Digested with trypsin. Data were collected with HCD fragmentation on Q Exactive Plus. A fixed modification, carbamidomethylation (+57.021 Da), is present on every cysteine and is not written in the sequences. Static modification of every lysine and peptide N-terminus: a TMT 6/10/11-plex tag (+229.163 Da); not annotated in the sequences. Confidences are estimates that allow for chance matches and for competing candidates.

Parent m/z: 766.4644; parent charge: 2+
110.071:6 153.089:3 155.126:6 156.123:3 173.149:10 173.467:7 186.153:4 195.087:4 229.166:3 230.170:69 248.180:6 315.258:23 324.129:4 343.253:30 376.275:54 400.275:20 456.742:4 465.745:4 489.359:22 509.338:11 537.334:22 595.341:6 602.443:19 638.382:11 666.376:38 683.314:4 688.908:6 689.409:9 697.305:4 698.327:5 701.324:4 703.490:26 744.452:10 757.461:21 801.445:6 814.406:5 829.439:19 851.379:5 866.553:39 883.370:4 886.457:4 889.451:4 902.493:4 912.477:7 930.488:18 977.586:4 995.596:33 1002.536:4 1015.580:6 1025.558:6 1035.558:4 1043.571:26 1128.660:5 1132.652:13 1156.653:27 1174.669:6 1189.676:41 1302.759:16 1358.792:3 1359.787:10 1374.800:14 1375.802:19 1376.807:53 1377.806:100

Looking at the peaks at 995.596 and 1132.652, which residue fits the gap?
The residue mass of histidine (H) is 137.059, which matches the gap of 137.056.

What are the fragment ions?
376.275 [y1+]; 489.359 [y2+]; 602.443 [y3+]; 703.490 [y4+]; 866.553 [y5+]; 995.596 [y6+]; 1132.652 [y7+]; 1189.676 [y8+]; 595.341 [y8++]; 343.253 [b1+]; 400.275 [b2+]; 537.334 [b3+]; 666.376 [b4+]; 829.439 [b5+]; 930.488 [b6+]; 465.745 [b6++]; 1043.571 [b7+]; 1156.653 [b8+]; 977.586 [y6-H2O+]; 912.477 [b6-H2O+]; 456.742 [b6-H2O++]; 1025.558 [b7-H2O+]; 315.258 [a1+]; 509.338 [a3+]; 638.382 [a4+]; 801.445 [a5+]; 902.493 [a6+]; 1015.580 [a7+]; 1128.660 [a8+]; 757.461 [precursor-H2O++]; 195.087 [int. GH]; 324.129 [int. GHE]; 110.071 [Imm-H]; 230.170 [whole tag]

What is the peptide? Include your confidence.
  IGHEYTLIK, very high

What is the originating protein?
Inhibitor I9 domain-containing protein (CTHT_0030080, G0S3P0, Chaetomium thermophilum), residues 31 to 39.

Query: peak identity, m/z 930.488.
The ion b6+ accounts for m/z 930.488: the first 6 residues (IGHEYT), charge 1+.

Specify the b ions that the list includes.
b1, b2, b3, b4, b5, b6, b7 and b8.

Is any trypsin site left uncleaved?
None.